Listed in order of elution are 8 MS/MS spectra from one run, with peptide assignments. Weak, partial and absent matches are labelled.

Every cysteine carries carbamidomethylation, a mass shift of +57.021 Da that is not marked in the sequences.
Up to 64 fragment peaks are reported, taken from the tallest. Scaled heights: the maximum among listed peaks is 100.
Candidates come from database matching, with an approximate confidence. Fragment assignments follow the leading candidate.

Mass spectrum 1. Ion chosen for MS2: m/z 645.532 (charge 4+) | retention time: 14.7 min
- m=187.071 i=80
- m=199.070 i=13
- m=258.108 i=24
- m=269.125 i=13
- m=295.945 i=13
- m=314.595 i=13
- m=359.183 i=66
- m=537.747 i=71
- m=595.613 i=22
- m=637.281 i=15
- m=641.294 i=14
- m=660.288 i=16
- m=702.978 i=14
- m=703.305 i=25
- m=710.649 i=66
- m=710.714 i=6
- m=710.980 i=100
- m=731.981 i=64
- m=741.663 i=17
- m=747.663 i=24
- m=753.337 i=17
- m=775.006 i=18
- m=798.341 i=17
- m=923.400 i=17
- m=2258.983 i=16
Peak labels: y(5) 2+ (359.183), y(8) 2+ (537.747), y(17) 3+ (702.978), y(18) 3+ (731.981), y(20) 3+ (798.341), b(2) (187.071), b(3) (258.108)
Candidate: DAAQSEEAGERVM(ox)DNQDQERER
Conf.: fairly confident
Theoretical neutral mass: 2578.0950 Da; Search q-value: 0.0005; Observed mass: 2578.099 Da

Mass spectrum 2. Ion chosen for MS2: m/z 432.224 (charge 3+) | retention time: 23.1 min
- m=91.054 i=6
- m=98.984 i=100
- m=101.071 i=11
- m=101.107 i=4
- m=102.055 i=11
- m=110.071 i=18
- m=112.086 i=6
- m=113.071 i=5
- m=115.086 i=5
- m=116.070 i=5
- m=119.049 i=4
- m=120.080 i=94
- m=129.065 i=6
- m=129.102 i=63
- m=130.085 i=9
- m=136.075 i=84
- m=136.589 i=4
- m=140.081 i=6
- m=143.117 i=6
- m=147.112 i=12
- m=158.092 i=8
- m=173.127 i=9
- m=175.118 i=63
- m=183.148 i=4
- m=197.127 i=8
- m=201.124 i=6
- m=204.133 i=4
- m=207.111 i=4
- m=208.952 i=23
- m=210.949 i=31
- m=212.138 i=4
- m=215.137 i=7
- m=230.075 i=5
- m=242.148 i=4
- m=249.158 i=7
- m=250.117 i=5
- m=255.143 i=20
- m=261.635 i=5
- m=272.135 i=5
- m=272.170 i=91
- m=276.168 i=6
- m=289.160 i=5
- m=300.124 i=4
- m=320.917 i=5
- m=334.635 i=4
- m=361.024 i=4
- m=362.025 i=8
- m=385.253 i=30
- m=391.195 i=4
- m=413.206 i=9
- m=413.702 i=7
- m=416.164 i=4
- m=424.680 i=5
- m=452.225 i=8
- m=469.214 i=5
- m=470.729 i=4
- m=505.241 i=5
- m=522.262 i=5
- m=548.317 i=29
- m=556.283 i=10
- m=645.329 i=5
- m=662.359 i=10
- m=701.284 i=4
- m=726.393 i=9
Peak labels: y(1) (175.118), y(2) (272.170), y(2) 2+ (136.589), y(3) (385.253), y(4) (548.317), y(5) (662.359), b(2) (276.168), b(3) (391.195), b(4) (505.241), y(1)-NH3 (158.092), y(2)-NH3 (255.143), y(5)-NH3 (645.329), int(DN) (230.075), imm(Q) (101.071), imm(K) (101.107), imm(R-NH3) (112.086), imm(F) (120.080), imm(Y) (136.075)
Candidate: FKDNQNYLPR
Conf.: confident
Theoretical neutral mass: 1293.6466 Da; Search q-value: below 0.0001; Observed mass: 1293.650 Da

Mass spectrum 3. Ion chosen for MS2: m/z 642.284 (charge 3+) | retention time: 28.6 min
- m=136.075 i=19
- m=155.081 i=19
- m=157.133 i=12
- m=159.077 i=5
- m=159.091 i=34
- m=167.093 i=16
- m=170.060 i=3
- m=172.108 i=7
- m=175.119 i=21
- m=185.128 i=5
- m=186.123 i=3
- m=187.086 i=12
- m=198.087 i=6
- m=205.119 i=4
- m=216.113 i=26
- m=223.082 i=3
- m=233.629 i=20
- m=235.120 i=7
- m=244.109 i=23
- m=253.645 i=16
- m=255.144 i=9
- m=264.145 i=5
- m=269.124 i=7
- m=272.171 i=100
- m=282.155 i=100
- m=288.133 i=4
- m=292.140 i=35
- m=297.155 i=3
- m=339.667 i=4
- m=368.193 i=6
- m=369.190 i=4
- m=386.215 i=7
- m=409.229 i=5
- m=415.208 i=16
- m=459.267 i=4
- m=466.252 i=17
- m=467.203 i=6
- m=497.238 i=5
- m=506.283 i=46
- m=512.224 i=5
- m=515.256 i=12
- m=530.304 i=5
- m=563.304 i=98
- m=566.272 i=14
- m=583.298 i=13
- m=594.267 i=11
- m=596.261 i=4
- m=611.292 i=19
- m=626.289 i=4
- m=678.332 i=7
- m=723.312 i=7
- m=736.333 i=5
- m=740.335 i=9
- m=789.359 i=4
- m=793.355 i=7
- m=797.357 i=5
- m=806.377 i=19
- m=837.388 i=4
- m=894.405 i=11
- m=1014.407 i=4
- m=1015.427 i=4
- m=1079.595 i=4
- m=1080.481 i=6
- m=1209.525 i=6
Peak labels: y(1) (175.119), y(2) (272.171), y(3) (386.215), y(6) (806.377), b(2) (185.128), y(2)-NH3 (255.144), y(3)-NH3 (369.190), y(5)-NH3 (626.289), y(6)-NH3 (789.359), b(5)-H2O (497.238), a(2) (157.133), imm(Y) (136.075)
Candidate: AIQDSGM(ox)ADDVYQENPR
Conf.: fairly confident
Theoretical neutral mass: 1923.8269 Da; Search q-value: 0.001; Observed mass: 1923.830 Da

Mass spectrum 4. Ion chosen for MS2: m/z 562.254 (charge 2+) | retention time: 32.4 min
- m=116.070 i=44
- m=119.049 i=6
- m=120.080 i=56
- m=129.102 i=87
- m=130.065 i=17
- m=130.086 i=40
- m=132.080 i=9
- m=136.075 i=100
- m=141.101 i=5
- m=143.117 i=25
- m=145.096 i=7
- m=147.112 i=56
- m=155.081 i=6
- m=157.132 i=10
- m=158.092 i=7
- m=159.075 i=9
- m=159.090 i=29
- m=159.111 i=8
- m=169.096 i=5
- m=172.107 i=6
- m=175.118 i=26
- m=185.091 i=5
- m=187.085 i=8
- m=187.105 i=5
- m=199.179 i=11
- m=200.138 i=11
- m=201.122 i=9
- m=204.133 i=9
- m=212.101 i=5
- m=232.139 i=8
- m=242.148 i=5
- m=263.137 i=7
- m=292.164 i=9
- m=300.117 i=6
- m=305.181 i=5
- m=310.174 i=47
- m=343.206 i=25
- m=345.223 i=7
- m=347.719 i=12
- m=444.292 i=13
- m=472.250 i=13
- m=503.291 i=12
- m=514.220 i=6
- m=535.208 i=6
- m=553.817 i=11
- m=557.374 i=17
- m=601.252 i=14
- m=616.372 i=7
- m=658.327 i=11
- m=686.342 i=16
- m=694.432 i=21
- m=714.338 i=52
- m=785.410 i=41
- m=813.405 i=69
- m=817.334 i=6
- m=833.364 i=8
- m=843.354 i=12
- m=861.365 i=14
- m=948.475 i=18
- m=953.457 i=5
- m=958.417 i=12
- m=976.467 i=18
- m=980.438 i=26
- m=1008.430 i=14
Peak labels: y(1) (116.070), y(2) (263.137), b(4) (535.208), b(8) (861.365), b(9) (1008.430), b(8)-H2O (843.354), a(8) (833.364), a(9) (980.438), imm(F) (120.080)
Candidate: SCMRPGATFP
Conf.: fairly confident
Theoretical neutral mass: 1122.4950 Da; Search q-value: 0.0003; Observed mass: 1122.493 Da

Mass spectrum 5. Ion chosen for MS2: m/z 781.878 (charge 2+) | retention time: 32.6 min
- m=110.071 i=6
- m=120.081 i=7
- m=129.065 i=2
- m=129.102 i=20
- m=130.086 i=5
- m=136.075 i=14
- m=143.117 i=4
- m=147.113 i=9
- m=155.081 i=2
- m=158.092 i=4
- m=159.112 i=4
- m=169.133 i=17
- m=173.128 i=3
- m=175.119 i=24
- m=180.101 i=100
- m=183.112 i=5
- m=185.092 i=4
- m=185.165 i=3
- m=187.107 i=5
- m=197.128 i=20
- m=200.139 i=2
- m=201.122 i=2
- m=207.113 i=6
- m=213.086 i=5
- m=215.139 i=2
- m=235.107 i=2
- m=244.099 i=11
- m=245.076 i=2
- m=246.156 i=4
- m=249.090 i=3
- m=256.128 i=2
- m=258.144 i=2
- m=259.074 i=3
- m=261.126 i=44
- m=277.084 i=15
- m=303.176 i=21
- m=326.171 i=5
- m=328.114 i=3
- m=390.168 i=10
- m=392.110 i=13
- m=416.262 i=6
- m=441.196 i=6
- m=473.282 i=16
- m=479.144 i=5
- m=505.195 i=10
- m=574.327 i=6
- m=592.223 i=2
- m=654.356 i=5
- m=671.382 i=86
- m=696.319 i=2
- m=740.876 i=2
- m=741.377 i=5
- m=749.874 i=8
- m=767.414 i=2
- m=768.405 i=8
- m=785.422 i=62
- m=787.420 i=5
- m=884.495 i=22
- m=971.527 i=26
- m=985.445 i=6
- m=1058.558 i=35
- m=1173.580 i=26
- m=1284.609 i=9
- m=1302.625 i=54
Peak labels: y(1) (175.119), y(2) (246.156), y(3) (303.176), y(4) (416.262), y(5) (473.282), y(6) (574.327), y(7) (671.382), y(8) (785.422), y(9) (884.495), y(10) (971.527), y(11) (1058.558), y(12) (1173.580), y(13) (1302.625), b(2) (261.126), b(3) (390.168), b(4) (505.195), b(5) (592.223), y(1)-NH3 (158.092), y(7)-NH3 (654.356), y(8)-H2O (767.414), y(8)-NH3 (768.405), y(13)-H2O (1284.609), b(2)-CH4SO (197.128), b(3)-CH4SO (326.171), b(4)-CH4SO (441.196), prec-CH4SO 2+ (749.874), int(GA) (129.065), int(SV-CO) (159.112), int(SV) (187.107), int(ED) (245.076), int(M(ox)E-CO) (249.090), int(PTG) (256.128), int(M(ox)E-H2O) (259.074), int(M(ox)E) (277.084), int(M(ox)ED) (392.110), int(M(ox)EDS) (479.144)
Candidate: LM(ox)EDSSVNPTGLGAR
Conf.: confident
Theoretical neutral mass: 1561.7406 Da; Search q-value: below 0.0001; Observed mass: 1561.741 Da

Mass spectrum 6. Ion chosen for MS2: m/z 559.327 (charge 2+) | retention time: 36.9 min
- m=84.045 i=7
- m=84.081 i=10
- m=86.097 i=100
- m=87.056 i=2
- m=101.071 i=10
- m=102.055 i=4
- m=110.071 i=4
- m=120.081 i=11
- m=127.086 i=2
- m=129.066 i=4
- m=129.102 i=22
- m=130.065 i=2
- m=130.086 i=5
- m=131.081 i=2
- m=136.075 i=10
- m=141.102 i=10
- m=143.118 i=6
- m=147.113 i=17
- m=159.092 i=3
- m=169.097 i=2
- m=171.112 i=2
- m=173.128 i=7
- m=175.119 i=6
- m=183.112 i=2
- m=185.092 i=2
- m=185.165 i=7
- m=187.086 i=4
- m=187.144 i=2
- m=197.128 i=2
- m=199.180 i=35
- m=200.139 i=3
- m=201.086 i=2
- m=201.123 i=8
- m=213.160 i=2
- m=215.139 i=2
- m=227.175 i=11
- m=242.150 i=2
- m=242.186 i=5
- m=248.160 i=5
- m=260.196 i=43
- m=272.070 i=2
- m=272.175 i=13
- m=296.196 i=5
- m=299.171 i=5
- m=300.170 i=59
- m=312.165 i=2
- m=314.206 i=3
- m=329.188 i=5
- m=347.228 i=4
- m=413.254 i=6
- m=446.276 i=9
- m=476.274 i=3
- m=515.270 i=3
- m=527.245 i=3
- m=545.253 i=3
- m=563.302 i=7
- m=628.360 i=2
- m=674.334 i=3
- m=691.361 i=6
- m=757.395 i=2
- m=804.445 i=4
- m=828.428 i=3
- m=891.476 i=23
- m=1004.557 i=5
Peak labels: y(1) (147.113), y(2) (248.160), y(3) (347.228), y(4) (476.274), y(5) (563.302), y(6) (691.361), y(7) (804.445), y(8) (891.476), y(9) (1004.557), b(2) (227.175), b(3) (314.206), y(1)-H2O (129.102), y(1)-NH3 (130.086), y(6)-NH3 (674.334), b(3)-H2O (296.196), a(2) (199.180), int(LS-CO) (173.128), int(LS-H2O) (183.112), int(LS) (201.123), int(LQ) (242.150), imm(E-H2O) (84.045), imm(K-NH3) (84.081), imm(L/I) (86.097), imm(Q) (101.071), imm(E) (102.055)
Candidate: ILSLQSEVTK
Conf.: confident
Theoretical neutral mass: 1116.6390 Da; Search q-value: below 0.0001; Observed mass: 1116.639 Da

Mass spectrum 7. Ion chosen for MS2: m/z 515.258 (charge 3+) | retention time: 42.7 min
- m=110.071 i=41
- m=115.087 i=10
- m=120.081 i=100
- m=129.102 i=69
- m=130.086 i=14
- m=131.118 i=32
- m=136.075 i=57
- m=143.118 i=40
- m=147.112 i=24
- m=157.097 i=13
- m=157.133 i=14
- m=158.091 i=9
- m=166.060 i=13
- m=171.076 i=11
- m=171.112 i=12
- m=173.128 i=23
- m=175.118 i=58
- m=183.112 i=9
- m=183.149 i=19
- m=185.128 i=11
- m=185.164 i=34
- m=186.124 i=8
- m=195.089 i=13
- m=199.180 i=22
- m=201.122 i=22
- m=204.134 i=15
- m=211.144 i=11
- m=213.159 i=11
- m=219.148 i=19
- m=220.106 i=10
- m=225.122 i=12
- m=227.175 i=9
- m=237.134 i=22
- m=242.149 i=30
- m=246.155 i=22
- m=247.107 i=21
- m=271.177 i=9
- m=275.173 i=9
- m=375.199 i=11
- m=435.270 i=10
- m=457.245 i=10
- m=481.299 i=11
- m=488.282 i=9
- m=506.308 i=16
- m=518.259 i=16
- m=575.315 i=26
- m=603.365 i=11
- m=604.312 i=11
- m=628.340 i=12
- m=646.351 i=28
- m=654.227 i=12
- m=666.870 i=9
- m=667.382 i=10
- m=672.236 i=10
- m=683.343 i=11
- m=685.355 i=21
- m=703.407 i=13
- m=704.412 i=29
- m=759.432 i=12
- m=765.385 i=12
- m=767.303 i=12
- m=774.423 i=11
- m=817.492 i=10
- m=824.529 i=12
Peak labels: y(1) (175.118), y(2) (246.155), y(6) (628.340), y(7) (685.355), y(1)-NH3 (158.091), y(4)-NH3 (457.245), a(2) (219.148), imm(H) (110.071), imm(F) (120.081)
Candidate: VFGVFDGHGGPEVAR
Conf.: leaning
Observed mass: 1542.752 Da

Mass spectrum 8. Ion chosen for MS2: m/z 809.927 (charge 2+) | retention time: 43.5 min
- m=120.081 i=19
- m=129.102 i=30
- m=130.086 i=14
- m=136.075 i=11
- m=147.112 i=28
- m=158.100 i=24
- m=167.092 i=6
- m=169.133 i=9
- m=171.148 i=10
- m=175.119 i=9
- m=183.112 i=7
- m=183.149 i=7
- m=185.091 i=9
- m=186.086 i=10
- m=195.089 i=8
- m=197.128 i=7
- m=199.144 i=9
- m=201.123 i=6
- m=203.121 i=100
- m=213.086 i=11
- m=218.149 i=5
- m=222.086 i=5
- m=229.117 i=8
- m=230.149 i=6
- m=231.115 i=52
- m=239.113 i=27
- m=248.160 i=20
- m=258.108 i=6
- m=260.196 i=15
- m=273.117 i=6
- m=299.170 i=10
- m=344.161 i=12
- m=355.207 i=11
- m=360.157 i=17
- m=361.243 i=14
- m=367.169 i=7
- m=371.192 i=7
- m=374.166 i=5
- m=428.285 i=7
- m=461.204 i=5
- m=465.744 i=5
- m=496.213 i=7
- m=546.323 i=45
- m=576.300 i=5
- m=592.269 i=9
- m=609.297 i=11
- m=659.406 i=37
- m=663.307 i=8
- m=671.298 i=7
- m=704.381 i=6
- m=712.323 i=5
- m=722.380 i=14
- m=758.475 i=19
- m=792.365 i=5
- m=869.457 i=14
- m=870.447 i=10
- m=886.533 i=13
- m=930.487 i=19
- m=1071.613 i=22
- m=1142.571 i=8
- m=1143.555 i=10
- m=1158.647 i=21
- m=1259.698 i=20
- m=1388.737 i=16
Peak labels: y(1) (147.112), y(2) (248.160), y(3) (361.243), y(5) (546.323), y(6) (659.406), y(7) (758.475), y(8) (886.533), y(10) (1071.613), y(11) (1158.647), y(12) (1259.698), y(13) (1388.737), b(2) (231.115), b(3) (360.157), b(4) (461.204), y(1)-H2O (129.102), y(1)-NH3 (130.086), y(2)-H2O (230.149), a(2) (203.121), int(GQ) (186.086), int(VE-CO) (201.123), int(VE) (229.117), int(SGQ) (273.117), int(LGQ) (299.170), int(TSGQ) (374.166)
Candidate: MVETSGQQVLGQITK
Conf.: confident
Theoretical neutral mass: 1617.8396 Da; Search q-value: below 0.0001; Observed mass: 1617.839 Da
Apparently also in the isolation window: THQELIFPVM(ox)APDPEKNSDIK, 3+, precursor 809.07. Ions: b(2) (239.113), y(2) (260.196), b(3) (367.169), b(4) (496.213), y(5) (576.300), b(5) (609.297), b(6) (722.380), y(8) (930.487), y(10) (1142.571)

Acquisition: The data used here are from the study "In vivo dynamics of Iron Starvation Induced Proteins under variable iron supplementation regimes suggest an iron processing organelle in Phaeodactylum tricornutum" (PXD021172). The origin of the sample is Phaeodactylum tricornutum. Cells grown in Mf medium, then 3 days iron-deficient ± 1 µM Ga(III)-DFCH; sonication with digitonin, acetone precipitation, trypsin digestion, ZipTip desalting; nanoLC C18 50 cm, 2 h gradient, Q Exactive Plus, HCD Top20 DDA. Experimental condition: material: cells. Proteins were digested with trypsin. The peptides were measured on Q Exactive Plus.